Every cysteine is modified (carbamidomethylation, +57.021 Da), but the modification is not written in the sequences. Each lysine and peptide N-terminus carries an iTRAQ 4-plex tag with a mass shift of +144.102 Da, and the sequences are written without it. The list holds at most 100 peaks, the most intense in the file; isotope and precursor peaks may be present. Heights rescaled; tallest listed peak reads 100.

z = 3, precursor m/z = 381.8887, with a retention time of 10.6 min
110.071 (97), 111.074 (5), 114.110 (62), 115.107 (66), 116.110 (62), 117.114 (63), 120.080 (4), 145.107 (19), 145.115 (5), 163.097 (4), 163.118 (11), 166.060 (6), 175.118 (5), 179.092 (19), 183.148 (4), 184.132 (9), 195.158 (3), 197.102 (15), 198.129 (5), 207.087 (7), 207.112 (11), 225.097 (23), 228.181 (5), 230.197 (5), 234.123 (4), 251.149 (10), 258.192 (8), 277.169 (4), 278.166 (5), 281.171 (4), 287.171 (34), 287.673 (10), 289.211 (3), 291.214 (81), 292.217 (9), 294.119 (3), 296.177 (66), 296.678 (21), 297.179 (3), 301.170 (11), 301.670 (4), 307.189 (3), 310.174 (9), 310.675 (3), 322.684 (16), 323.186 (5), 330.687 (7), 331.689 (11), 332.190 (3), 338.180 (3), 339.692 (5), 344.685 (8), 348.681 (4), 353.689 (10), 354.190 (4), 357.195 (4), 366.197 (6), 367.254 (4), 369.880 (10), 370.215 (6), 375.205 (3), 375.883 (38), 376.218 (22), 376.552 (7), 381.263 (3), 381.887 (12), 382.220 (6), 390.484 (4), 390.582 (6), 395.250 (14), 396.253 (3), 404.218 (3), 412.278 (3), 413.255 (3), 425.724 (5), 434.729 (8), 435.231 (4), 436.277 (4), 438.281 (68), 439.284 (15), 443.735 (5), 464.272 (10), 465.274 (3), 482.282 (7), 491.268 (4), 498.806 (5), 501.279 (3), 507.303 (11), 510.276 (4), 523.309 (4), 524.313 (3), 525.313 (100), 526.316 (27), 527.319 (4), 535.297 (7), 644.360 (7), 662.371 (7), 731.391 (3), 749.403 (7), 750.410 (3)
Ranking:
- IHSHSFK (near certain, 99%)
Elemental formula: C47[13C]6H82N14[15N]2O12
Monoisotopic mass: 1142.6440 Da
Error: +0.2 ppm
Share of listed intensity explained: 74%
Bonds covered: 6 of 6
Source protein: Fibronectin type-III domain-containing protein 3A (FNDC3A, Q9Y2H6)
Position in protein: 576-582
Order not shown by the fragments: none
Assigned peaks: imm H 110.071, imm H 13C 111.074, reporter 114.110, reporter 115.107, reporter 116.110, reporter 117.114, imm F 120.080, cleaved tag 145.107, int HS-CO 197.102, b2²⁺ 198.129, int HS-H2O 207.087, int HS 225.097, a1 230.197, b1 258.192, y1 291.214, y1 13C 292.217, b4-H2O²⁺ 301.170, b4-H2O²⁺ 13C 301.670, b4²⁺ 310.174, b4²⁺ 13C 310.675, y4-H2O²⁺ 322.684, y4-H2O²⁺ 13C 323.186, y4²⁺ 331.689, y4²⁺ 13C 332.190, b5-H2O²⁺ 344.685, b5²⁺ 353.689, b5²⁺ 13C 354.190, y5-H2O²⁺ 366.197, a2 367.254, y5²⁺ 375.205, prec-H2O³⁺ 375.883, prec-H2O³⁺ 13C 376.218, prec-H2O³⁺ 13C2 376.552, prec³⁺ 381.887, prec³⁺ 13C 382.220, b2 395.250, b2 13C 396.253, y6-H2O²⁺ 434.729, y6-H2O²⁺ 13C 435.231, y2 438.281, y2 13C 439.284, y6²⁺ 443.735, b3-H2O 464.272, b3-H2O 13C 465.274, b3 482.282, y3-H2O 507.303, y3 525.313, y3 13C 526.316, y3 13C2 527.319, y4-H2O 644.360, y4 662.371, y5-H2O 731.391, y5 749.403, y5 13C 750.410

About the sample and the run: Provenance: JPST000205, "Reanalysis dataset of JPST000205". Sample species: Homo sapiens. The sample: strain: HCT116; material: cells; health: colorectal cancer; itraq mix: metastatic clone (116, 117) vs non-metastatic parent clone (114, 115). The enzyme used for digestion was trypsin. These spectra were measured on LTQ Orbitrap Velos.